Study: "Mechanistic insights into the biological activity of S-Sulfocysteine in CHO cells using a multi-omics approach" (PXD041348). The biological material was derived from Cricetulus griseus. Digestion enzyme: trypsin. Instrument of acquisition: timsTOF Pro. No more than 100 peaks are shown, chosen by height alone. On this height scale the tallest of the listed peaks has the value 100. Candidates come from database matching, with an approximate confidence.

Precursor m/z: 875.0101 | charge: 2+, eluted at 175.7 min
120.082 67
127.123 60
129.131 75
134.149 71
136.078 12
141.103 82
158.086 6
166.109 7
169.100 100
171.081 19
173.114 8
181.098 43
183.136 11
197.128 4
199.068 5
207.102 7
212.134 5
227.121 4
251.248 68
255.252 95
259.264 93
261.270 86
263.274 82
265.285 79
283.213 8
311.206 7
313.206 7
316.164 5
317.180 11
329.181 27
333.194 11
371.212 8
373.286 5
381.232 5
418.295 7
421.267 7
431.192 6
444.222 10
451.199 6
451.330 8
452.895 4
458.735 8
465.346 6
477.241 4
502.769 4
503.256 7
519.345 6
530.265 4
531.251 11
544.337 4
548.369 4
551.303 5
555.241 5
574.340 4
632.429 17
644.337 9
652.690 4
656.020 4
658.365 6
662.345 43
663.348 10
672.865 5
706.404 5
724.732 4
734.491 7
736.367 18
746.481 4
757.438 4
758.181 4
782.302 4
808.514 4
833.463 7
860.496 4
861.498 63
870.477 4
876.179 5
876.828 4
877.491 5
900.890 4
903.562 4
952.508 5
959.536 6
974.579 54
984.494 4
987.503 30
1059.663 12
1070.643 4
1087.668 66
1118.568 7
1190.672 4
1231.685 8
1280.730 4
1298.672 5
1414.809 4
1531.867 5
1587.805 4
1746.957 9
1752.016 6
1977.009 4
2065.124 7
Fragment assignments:
ion	m/z
y(6)	662.345
b(1) +(tmtpro)-I	418.295
b(2) +T	519.345
b(3) +L	632.429
b(4) +N	746.481
b(5) +D	861.498
b(6) +L	974.579
b(7) +I	1087.668
y(3)-18	329.181
y(4)-17	477.241
y(6)-18	644.337
b(7)-17	1070.643
int. PAF	316.164
int. PAFQ	444.222
int. PAFQS	531.251
imm(F)	120.082
reporter ion	127.123
reporter ion	129.131
reporter ion	134.149
y(6) isotope	663.348
Candidate: (tmtpro)-ITLNDLIPAFQSL (0.99)
Elemental formula: C75[13C]7H134N16[15N]2O23
Calculated mass: 1748.0045 Da
Precursor error: +0.7 ppm
Bond coverage: 7 of 12
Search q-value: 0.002
Taxon: Cricetulus griseus
Specificity: one end was not made by the enzyme
Order not fixed by the main ion series: P8-L13